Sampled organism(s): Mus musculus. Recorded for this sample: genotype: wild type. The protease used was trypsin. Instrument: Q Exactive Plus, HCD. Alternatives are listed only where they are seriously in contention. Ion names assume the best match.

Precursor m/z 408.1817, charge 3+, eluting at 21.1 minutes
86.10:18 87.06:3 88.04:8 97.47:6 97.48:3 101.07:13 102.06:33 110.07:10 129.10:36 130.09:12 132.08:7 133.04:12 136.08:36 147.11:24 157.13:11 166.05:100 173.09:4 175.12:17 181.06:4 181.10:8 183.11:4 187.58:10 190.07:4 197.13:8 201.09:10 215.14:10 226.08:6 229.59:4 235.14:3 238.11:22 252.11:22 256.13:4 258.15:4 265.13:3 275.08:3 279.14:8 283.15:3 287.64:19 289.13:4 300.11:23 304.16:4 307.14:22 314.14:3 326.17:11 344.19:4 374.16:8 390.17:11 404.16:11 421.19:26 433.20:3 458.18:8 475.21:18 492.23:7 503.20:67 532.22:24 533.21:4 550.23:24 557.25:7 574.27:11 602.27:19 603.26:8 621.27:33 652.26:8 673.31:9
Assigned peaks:
147.11  y1
307.14  y2
421.19  y3
550.23  y4
621.27  y5
374.16  b2
187.58  b2^2+
503.20  b3
252.11  b3^2+
602.27  b4
673.31  b5
129.10  y1-H2O
130.09  y1-NH3
289.13  y2-H2O
404.16  y3-NH3
532.22  y4-H2O
533.21  y4-NH3
603.26  y5-H2O
190.07  a1
475.21  a3
574.27  a4
87.06  imm N
102.06  imm E
133.04  imm C(cam)
Putative IDs:
* [Carbamidomethyl]-C[Carbamidomethyl]REVAENC[Carbamidomethyl]K - 75%